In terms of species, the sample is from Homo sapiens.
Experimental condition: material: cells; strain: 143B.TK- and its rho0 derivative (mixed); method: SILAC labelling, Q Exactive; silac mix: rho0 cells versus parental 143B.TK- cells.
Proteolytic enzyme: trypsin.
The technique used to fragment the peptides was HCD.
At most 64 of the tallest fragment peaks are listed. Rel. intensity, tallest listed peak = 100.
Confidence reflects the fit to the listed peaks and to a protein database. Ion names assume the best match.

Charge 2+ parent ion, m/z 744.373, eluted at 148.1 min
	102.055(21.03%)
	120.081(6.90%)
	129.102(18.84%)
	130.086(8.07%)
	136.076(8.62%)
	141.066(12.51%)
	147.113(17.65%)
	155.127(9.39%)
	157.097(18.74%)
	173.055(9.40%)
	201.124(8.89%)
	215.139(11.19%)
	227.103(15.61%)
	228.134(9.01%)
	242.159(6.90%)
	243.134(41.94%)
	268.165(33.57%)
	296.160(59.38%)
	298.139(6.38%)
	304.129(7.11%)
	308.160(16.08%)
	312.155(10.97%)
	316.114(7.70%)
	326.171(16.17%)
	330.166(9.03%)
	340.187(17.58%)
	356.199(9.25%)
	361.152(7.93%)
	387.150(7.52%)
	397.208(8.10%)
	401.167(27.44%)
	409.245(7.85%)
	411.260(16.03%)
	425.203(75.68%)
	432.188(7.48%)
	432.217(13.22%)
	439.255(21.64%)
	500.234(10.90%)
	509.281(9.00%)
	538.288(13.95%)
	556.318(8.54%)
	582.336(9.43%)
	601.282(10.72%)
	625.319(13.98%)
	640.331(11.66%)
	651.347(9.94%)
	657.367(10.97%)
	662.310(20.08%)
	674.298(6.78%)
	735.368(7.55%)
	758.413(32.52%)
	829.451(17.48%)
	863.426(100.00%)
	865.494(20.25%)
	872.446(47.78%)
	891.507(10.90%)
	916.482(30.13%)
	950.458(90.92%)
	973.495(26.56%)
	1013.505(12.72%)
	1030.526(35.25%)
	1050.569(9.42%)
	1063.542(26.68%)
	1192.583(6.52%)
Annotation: 147.113 y1, 409.245 y3, 651.347 y5, 863.426 y7, 432.217 y7^2+, 950.458 y8, 1063.542 y9, 1192.583 y10, 296.160 b3, 425.203 b4, 538.288 b5, 625.319 b6, 129.102 y1-18, 130.086 y1-17, 268.165 a3, 397.208 a4, 735.368 precursor-18^2+, 201.124 int LS, 215.139 int IE-28, 243.134 int IE, 312.155 int ELS-18, 330.166 int ELS, 102.055 immonium E, 136.076 immonium Y
Best hit: (-17.03)-QAIELSPDNQYVK
Est. probability: 99%
Modifications: cyclisation to pyroglutamate on the N-terminus
Molecular formula: C66H102N16O23
Source protein: Interferon-induced protein with tetratricopeptide repeats 3 (IFIT3, O14879)
Position in protein: 198-210
Protein's organism: Homo sapiens
Precursor neutral mass: 1486.731 Da